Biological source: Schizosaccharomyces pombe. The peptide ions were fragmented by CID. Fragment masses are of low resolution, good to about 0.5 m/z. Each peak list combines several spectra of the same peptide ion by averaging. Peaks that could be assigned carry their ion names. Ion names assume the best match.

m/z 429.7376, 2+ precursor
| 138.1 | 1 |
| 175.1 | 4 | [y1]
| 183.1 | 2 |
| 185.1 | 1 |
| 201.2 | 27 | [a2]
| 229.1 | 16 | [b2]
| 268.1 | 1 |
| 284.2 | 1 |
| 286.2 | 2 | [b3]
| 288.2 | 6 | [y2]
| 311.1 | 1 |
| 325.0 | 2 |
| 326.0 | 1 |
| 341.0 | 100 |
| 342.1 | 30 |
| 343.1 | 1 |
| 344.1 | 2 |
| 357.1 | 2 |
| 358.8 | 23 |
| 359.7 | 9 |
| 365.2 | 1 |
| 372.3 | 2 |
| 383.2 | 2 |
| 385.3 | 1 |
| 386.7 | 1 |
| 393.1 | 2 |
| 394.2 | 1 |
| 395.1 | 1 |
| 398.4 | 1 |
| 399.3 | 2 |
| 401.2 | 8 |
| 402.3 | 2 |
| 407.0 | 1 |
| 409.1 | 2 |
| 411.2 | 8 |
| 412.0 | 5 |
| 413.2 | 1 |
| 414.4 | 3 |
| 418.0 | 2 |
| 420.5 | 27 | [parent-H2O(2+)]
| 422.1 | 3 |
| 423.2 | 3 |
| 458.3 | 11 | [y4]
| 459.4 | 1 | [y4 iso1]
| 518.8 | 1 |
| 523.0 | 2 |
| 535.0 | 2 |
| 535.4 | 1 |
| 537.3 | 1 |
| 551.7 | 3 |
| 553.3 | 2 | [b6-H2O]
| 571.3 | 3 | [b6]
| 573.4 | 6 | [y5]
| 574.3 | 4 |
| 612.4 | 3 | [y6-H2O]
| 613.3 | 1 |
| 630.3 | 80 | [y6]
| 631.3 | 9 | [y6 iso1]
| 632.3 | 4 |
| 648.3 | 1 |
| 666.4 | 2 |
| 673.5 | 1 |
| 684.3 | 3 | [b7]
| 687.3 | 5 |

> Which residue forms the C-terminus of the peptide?
Arginine, symbol R.

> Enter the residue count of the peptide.
Residues: 8.

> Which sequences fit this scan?
- DLGDGLIR	strong

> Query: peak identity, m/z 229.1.
It is b2 at m/z 229.1: the first 2 residues (DL), charge 1+.

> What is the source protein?
Probable CAAX prenyl protease 1 (SPAC3H1.05, Q10071), residues 426 to 433.

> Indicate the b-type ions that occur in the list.
b2, b3, b6 and b7.